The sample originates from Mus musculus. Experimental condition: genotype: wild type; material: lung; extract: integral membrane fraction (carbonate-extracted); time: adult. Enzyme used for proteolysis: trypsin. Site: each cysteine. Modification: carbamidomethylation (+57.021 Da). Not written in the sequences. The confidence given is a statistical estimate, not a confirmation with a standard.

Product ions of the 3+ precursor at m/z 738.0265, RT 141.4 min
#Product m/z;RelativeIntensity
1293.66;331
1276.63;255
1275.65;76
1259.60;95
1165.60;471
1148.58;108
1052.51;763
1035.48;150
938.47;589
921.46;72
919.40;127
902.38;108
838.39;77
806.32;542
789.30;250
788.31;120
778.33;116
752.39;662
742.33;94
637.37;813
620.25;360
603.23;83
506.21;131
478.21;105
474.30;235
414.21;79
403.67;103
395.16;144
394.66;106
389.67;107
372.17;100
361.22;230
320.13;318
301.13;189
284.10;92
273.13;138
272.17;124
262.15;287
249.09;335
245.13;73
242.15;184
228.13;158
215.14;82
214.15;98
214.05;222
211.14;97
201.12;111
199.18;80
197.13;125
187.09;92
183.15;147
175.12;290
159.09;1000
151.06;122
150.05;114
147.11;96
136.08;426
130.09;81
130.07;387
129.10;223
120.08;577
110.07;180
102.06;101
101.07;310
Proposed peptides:
- TM[Oxidation]AWNWIQLNWDYLVSR (confident, 99%)
Molecular formula: C103H146N26O27S; Calculated monoisotopic mass: 2211.0571 Da; Precursor error: +0.2 ppm; Explained intensity: 72%; Backbone bonds with an ion: 15 of 16; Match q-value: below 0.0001; Stretches of unproven order: T1-M2
Fragment annotation: 159.09 immonium W, 637.37 y_5, 1052.51 y_8, 752.39 y_6, 938.47 y_7, 806.32 b_6, 1165.60 y_9, 136.08 immonium Y, 620.25 b_5, 249.09 b_2, 1293.66 y_10, 320.13 b_3, 101.07 immonium Q, 175.12 y_1, 262.15 y_2, 1276.63 y_10-NH3, 789.30 b_6-NH3, 474.30 y_4, 361.22 y_3, 301.13 internal-WN, 242.15 internal-IQ, 228.13 internal-LN, 1035.48 y_8-NH3, 273.13 internal-WN-CO, 506.21 b_4, 919.40 b_7, 778.33 a_6, 1148.58 y_9-NH3, 478.21 a_4, 372.17 internal-AWN, 214.15 internal-IQ-CO, 742.33 b_6-CH4SO, 603.23 b_5-NH3, 1275.65 y_10-H2O, 245.13 y_2-NH3